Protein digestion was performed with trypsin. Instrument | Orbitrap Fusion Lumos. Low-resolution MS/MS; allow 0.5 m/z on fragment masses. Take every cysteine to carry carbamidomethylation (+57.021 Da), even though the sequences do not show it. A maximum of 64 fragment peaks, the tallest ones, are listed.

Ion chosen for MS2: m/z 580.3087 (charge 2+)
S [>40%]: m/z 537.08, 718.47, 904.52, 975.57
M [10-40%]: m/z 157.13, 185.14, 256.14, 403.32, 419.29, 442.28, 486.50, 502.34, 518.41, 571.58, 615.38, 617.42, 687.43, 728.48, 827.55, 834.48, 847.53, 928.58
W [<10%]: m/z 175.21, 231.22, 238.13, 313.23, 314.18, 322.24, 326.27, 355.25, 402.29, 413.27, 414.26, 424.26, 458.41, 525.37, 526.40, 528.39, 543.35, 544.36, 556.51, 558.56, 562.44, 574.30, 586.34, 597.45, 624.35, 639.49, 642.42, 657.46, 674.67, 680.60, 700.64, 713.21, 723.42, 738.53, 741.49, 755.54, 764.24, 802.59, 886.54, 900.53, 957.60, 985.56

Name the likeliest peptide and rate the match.
SPAGETVVPFR - high

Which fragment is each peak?
157.13 = a2 or y1-H2O; 175.21 = y1; 185.14 = b2; 238.13 = b3-H2O; 256.14 = b3; 313.23 = b4; 322.24 = y2; 402.29 = y3-NH3; 414.26 = a5; 419.29 = y3; 442.28 = b5; 518.41 = y4; 525.37 = b6-H2O; 537.08 = y10 2+; 543.35 = b6; 571.58 = prec-H2O 2+; 617.42 = y5; 624.35 = b7-H2O; 642.42 = b7; 718.47 = y6; 723.42 = b8-H2O; 741.49 = b8; 847.53 = y7; 886.54 = y8-H2O; 904.52 = y8; 975.57 = y9; 985.56 = b10